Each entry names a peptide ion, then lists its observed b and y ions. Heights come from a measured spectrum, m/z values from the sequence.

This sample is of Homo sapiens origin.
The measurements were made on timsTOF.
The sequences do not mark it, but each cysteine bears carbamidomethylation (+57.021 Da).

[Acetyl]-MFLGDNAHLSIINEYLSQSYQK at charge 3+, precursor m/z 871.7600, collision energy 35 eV
321.127,234 b2
327.166,130 y5^2
434.211,97 b3
438.235,231 y3
508.756,202 y8^2
521.245,225 b9^2
525.267,162 y4
564.761,283 b10^2
621.303,240 b11^2
630.299,242 y10^2
653.325,180 y5
677.845,281 b12^2
720.302,99 b6
734.866,490 b13^2
740.357,229 y6
799.388,999 b14^2
853.441,537 y7
880.919,310 b15^2
928.398,90 b8
937.461,189 b16^2
980.977,168 b17^2
1016.505,305 y8
1045.007,117 b18^2
1062.024,166 y18^2
1090.535,88 y19^2
1145.547,215 y9
1147.077,132 y20^2
1220.611,99 y21^2
1241.598,90 b11
1259.590,65 y10
1354.682,99 b12
1372.674,110 y11
1468.725,117 b13
1597.768,157 b14

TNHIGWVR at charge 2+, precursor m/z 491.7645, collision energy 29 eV
274.187,141 y2
353.157,151 b3
460.267,119 y3
466.241,210 b4
517.288,999 y4
523.262,59 b5
630.372,255 y5
709.342,92 b6
767.431,439 y6
808.410,45 b7
881.474,74 y7

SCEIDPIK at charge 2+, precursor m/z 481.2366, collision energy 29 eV
248.070,330 b2
260.197,457 y2
357.250,724 y3
377.113,326 b3
472.277,999 y4
490.197,343 b4
585.361,157 y5
605.224,347 b5
702.276,394 b6
714.403,859 y6
874.434,512 y7

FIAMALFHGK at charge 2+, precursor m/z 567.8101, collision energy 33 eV
261.160,773 b2
332.197,575 b3
341.193,999 y3
488.262,315 y4
534.274,267 b5
601.346,588 y5
647.359,424 b6
672.383,616 y6
803.423,342 y7
874.460,554 y8
987.544,924 y9

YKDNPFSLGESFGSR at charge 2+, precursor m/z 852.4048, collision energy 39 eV
292.166,473 b2
319.172,999 y3
407.193,416 b3
466.241,449 y4
521.235,359 b4
553.273,430 y5
739.337,196 y7
852.389,550 b7
852.421,359 y8
965.473,172 b8
1086.521,177 y10
1297.617,225 y12
1412.644,640 y13

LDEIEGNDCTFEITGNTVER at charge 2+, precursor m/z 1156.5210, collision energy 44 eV
304.162,529 y2
358.161,648 b3
403.230,458 y3
471.245,399 b4
504.278,660 y4
600.288,535 b5
618.321,202 y5
675.342,464 y6
771.352,458 b7
776.390,999 y7
886.379,738 b8
889.474,404 y8
1018.516,488 y9
1046.410,297 b9
1165.585,327 y10
1266.632,339 y11
1294.526,208 b11
1536.652,422 b13
1541.690,399 y13

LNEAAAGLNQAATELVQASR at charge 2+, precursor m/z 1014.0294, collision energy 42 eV
228.134,117 b2
262.151,295 y2
333.188,360 y3
357.177,258 b3
428.214,593 b4
461.247,999 y4
499.251,398 b5
560.315,465 y5
570.288,743 b6
627.310,360 b7
673.399,257 y6
740.394,445 b8
802.442,192 y7
854.437,236 b9
903.489,508 y8
974.527,292 y9
982.495,351 b10
1045.564,431 y10
1053.532,168 b11
1124.569,126 b12
1173.622,252 y11
1225.617,53 b13
1287.665,342 y12
1354.660,14 b14
1400.749,44 y13
1457.771,291 y14
1467.744,83 b15
1528.808,127 y15
1566.812,80 b16
1599.845,29 y16
1670.882,13 y17
1694.871,64 b17

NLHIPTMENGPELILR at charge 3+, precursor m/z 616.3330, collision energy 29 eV
288.203,508 y2
365.193,857 b3
370.737,710 y6^2
401.287,639 y3
456.269,677 y8^2
478.277,994 b4
514.371,229 y4
525.755,142 b9^2
554.266,650 b10^2
586.311,470 y10^2
643.414,502 y5
667.314,317 b12^2
676.378,191 b6
685.361,710 y12^2
740.466,994 y6
741.903,448 y13^2
797.488,999 y7
807.418,442 b7
810.432,480 y14^2
911.531,502 y8
936.461,251 b8
1040.573,246 y9
1050.504,213 b9
1272.662,289 y11

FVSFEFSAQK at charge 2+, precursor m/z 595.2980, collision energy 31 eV
247.144,130 b2
334.176,242 b3
346.208,235 y3
433.241,265 y4
481.245,171 b4
580.309,194 y5
610.287,209 b5
709.352,190 y6
856.420,373 y7
943.452,999 y8
1042.520,186 y9

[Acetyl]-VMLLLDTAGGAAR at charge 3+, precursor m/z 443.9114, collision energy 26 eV
386.211,221 b3
416.220,335 y9^2
603.321,321 y7
718.348,589 y8
831.432,999 y9
944.516,163 y10
1013.534,144 b10